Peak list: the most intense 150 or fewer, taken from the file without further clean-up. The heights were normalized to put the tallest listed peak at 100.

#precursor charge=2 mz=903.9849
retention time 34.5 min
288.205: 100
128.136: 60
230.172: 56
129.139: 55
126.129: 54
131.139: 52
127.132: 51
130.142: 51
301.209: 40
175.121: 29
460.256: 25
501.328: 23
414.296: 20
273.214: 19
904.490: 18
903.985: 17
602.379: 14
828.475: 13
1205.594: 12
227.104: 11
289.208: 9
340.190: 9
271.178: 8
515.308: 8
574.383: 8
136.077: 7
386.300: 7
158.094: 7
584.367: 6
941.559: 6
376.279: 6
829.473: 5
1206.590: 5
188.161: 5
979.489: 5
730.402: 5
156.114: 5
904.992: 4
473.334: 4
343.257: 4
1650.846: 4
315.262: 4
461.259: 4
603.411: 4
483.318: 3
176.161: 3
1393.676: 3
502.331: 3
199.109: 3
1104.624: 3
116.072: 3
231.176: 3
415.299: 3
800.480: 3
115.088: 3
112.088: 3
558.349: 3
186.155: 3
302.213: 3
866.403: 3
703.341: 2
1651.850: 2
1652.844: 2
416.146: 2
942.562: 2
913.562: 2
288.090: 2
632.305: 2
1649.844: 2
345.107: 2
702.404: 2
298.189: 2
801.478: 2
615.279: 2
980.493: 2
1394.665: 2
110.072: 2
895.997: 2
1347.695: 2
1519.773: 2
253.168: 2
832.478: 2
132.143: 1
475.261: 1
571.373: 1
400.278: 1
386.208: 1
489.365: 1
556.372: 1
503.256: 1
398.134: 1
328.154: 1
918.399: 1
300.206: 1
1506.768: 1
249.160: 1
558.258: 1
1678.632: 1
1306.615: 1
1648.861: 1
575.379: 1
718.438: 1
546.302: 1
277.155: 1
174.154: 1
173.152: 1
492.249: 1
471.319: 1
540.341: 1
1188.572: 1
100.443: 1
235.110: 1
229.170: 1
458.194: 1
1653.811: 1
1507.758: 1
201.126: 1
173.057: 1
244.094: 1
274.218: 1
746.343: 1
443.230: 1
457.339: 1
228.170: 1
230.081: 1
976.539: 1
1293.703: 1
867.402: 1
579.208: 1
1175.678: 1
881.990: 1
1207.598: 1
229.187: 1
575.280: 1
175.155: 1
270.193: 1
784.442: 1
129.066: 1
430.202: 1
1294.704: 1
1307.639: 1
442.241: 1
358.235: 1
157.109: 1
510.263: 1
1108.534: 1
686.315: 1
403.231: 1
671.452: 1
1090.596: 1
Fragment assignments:
y1	175.121
y2	288.205
y3	403.231
y4	460.256
y5	575.280
y6	632.305
y7	703.341
y8	866.403
y9	979.489
y10	1108.534
y11	1205.594
y13	1393.676
y14	1506.768
b1	301.209
b2	414.296
b3	501.328
b4	602.379
b6	828.475
b7	941.559
b8	1104.624
b9	1175.678
b11	1347.695
b13	1519.773
y1-H2O	157.109
y1-NH3	158.094
y2-H2O	270.193
y2-NH3	271.178
y3-NH3	386.208
y4-H2O	442.241
y4-NH3	443.230
y5-NH3	558.258
y6-NH3	615.279
y7-NH3	686.315
y11-NH3	1188.572
b3-H2O	483.318
b4-H2O	584.367
a1	273.214
a2	386.300
a3	473.334
a4	574.383
a6	800.480
a7	913.562
prec 2+	903.985
int AG	129.066
int GD	173.057
int TP	199.109
int LS	201.126
int PE	227.104
int GDG	230.081
int YA	235.110
int AGD	244.094
int TPE	328.154
int PEL	340.190
int GDGD	345.107
int PELY	503.256
immonium R-NH3	112.088
immonium Y	136.077
cleaved tag	230.172
tag reporter	126.129
tag reporter	127.132
tag reporter	128.136
tag reporter	129.139
tag reporter	130.142
tag reporter	131.139
tag reporter M+1	132.143
cleaved tag M+1	231.176
a1 M+1	274.218
y2 M+1	289.208
b1 M+1	302.213
b2 M+1	415.299
y4 M+1	461.259
b3 M+1	502.331
a6 M+1	801.478
b6 M+1	829.473
y8 M+1	867.402
prec 2+ M+1	904.490
prec 2+ M+2	904.992
b7 M+1	942.562
y9 M+1	980.493
y11 M+1	1206.590
y11 M+2	1207.598
What it could be:
1) [+229.1629]-ALSTPELYAGDGDLR, very strong
Matched intensity: 87%
Backbone bonds with an ion: 14 of 14

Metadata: The digesting enzyme was trypsin. Fragmentation was done with HCD.